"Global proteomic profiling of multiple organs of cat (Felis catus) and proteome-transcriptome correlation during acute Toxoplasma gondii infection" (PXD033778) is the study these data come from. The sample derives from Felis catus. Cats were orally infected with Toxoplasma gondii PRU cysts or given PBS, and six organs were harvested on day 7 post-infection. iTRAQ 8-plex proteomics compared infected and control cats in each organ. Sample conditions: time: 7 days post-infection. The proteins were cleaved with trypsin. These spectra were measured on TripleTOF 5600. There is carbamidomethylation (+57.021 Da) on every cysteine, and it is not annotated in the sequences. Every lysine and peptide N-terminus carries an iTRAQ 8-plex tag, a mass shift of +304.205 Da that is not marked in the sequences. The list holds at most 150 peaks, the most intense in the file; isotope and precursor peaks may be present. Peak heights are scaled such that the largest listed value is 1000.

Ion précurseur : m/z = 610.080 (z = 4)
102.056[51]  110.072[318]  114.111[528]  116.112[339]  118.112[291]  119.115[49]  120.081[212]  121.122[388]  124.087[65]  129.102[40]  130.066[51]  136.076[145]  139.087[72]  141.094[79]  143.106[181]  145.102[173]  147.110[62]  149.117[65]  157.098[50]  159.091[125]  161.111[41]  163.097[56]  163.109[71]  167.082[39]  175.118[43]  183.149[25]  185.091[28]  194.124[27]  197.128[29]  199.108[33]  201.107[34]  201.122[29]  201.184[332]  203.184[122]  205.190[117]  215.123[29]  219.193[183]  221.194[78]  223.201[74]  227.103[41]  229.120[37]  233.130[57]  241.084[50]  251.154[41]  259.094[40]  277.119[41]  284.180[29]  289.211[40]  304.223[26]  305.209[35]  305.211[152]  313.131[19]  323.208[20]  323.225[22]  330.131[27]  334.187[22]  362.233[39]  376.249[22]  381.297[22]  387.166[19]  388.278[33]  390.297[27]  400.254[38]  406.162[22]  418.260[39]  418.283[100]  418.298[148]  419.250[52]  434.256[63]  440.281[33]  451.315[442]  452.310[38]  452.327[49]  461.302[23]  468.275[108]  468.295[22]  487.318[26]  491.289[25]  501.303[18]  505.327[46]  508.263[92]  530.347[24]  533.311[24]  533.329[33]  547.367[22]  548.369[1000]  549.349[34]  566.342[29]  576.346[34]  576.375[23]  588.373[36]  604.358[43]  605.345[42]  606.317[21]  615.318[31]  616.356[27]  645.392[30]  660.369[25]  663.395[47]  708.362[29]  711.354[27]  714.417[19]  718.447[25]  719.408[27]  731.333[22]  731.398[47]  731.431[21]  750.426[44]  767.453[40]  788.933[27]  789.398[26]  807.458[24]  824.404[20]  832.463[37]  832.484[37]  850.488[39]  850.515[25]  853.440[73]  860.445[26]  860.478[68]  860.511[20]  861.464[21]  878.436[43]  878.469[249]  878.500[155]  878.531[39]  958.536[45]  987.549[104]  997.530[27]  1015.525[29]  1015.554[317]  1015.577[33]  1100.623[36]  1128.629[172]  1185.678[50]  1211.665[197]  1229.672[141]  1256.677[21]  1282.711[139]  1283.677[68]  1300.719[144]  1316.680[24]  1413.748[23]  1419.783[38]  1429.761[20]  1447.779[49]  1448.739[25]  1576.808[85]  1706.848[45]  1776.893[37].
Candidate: ISASSQHLTAFEEAIPK (probable)
Formula: C95[13C]14H177N27[15N]2O33 | Explained intensity: 51% | Bond coverage: 15 of 16 | Protein: Aspartyl aminopeptidase (DNPEP, A0ABI7XXC0) | Location: 341-357 | Measured neutral mass: 2436.291 Da
Peaks accounted for:
  451.32 y1 +K
  548.37 y2 +P
  418.30 b1 +I
  505.33 b2 +S
  663.40 b4 +AS
  750.43 b5 +S
  878.50 b6 +Q
  1015.55 b7 +H
  1128.63 b8 +L
  1229.67 b9 +T
  1300.72 b10 +A
  1447.78 b11 +F
  1576.81 b12 +E
  853.44 b13(2+) +E
  1776.89 b14 +A
  487.32 b2-18
  645.39 b4-18
  860.48 b6-18
  861.46 b6-17
  997.53 b7-18
  1211.67 b9-18
  1282.71 b10-18
  1283.68 b10-17
  1429.76 b11-18
  390.30 a1
  850.49 a6
  987.55 a7
  1419.78 a11
  277.12 internal-FE
  330.13 internal-EEA
  406.16 internal-FEE
  102.06 imm E
  110.07 imm H
  305.21 whole tag
  114.11 tag reporter
  116.11 tag reporter
  118.11 tag reporter
  119.12 tag reporter
  121.12 tag reporter